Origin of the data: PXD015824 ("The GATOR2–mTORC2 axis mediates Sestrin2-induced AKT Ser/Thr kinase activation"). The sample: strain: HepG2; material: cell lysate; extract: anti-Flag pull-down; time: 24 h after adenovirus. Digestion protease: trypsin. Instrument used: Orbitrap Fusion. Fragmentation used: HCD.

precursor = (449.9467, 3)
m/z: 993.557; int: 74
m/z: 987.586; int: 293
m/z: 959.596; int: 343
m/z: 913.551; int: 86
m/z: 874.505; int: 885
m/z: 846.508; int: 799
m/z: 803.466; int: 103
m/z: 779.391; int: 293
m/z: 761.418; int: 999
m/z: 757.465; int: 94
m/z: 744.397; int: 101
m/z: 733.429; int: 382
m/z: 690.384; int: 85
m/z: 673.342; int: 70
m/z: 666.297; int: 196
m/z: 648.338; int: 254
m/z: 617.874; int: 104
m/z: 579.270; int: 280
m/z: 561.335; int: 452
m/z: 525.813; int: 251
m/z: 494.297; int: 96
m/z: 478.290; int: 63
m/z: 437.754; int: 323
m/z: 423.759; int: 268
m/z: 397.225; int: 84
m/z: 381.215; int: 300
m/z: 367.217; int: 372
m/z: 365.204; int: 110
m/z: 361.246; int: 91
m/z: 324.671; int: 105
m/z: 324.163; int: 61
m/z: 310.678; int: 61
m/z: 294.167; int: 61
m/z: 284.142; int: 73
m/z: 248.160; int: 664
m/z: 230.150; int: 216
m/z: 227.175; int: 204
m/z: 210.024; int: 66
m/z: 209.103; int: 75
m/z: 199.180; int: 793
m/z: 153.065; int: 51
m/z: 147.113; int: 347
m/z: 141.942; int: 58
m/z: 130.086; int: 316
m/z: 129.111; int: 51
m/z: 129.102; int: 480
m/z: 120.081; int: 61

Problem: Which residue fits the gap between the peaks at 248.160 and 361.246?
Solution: The gap amounts to 113.086; the matching residue is leucine or isoleucine (L/I) at residue mass 113.084.

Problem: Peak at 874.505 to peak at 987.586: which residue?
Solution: The spacing comes out at 113.081. That corresponds to leucine or isoleucine (L/I), residue mass 113.084.

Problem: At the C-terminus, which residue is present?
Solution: K = lysine.

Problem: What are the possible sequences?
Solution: LLAHRPWLITK (confidence 99%)

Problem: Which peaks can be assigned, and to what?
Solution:
874.505	b7
846.508	a7
199.180	a2
248.160	y2
129.102	y1-H2O
561.335	y9 2+
147.113	y1
959.596	a8
437.754	b7 2+
130.086	y1-NH3
987.586	b8
525.813	y8 2+
230.150	y2-H2O
227.175	b2
365.204	int AHR
617.874	y10 2+
494.297	b8 2+
757.465	y6
361.246	y3
913.551	y7
397.225	int PWL
209.103	int AH
478.290	int LAHR
294.167	int HR

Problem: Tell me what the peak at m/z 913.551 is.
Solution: The peak at m/z 913.551 is y7: the last 7 residues (RPWLITK), charge 1+.

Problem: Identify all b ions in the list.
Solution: b2, b7 and b8.